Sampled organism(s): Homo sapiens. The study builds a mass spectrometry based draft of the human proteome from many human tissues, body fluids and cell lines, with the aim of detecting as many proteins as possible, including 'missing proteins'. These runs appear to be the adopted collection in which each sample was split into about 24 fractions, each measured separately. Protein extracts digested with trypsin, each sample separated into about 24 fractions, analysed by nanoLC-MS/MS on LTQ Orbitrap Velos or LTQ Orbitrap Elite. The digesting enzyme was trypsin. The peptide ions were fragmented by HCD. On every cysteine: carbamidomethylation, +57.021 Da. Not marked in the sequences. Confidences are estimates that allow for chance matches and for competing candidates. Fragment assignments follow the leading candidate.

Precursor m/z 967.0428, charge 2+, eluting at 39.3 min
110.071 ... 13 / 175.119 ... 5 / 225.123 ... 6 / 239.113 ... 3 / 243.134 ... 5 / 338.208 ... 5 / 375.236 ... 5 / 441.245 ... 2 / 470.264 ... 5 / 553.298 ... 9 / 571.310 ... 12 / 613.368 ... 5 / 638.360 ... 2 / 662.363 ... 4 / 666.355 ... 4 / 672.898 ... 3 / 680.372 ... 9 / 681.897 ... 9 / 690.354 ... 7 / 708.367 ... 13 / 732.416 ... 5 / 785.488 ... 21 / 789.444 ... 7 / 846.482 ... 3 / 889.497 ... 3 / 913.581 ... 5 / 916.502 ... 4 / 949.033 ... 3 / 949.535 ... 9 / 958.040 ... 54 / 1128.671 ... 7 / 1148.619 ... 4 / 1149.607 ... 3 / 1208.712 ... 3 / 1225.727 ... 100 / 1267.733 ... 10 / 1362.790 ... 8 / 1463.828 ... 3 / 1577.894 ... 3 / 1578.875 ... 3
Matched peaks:
ion	m/z
immonium H	110.071
y1	175.119
b2-H2O	225.123
internal-TH	239.113
b2	243.134
b3-H2O	338.208
y3	375.236
internal-PSQK	441.245
b4	470.264
b5-H2O	553.298
b5	571.310
y11(2+)	613.368
y12-H2O(2+)	672.898
a6	680.372
y12(2+)	681.897
b6-H2O	690.354
b6	708.367
y13(2+)	732.416
y7	785.488
y14(2+)	789.444
y16(2+)	889.497
y8	913.581
p-H2O(2+)	958.040
y10	1128.671
b10	1148.619
y11-NH3	1208.712
y11	1225.727
y12	1362.790
y13	1463.828
y14	1577.894
Best candidate: (+42.01)-LSINTHPSQKPLSITVR (prob. 0.99)
Elemental formula: C85H145N25O26; Error: -4.2 ppm; Intensity explained: 88%; Bond coverage: 11 of 16; Source protein: Complement C3 (C3, P01024); Taxon: Homo sapiens; Neutral mass: 1932.071 Da; Order taken from the database: S8-Q9, P11-I14, T15-V16